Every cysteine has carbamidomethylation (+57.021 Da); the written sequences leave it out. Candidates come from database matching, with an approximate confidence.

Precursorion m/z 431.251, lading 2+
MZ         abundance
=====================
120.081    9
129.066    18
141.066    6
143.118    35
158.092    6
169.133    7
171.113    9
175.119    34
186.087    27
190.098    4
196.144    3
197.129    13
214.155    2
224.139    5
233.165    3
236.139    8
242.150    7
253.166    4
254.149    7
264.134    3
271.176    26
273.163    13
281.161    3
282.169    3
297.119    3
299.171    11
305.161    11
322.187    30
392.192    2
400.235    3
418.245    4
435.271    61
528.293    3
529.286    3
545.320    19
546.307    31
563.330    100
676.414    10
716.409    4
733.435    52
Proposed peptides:
1) GAGLQLFR - near certain, 99%
Mods: none
Monoisotopic mass: 860.4868 Da
Explained intensity: 85%
Neutral mass: 860.487 Da
Residues the ladder does not order: G1-A2
Labelled peaks: 120.081: immonium F, 129.066: b2, 143.118: int GL-CO, 158.092: a3, 171.113: int GL, 175.119: y1, 186.087: b3, 214.155: int LQ-CO, 242.150: int LQ, 271.176: a4, 281.161: b4-H2O, 282.169: y4++, 299.171: b4, 305.161: y2-NH3, 322.187: y2, 418.245: y3-NH3, 435.271: y3, 545.320: y4-H2O, 546.307: y4-NH3, 563.330: y4, 676.414: y5, 716.409: y6-NH3, 733.435: y6

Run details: The material is from Homo sapiens. Digested with trypsin. Fragmentation by HCD.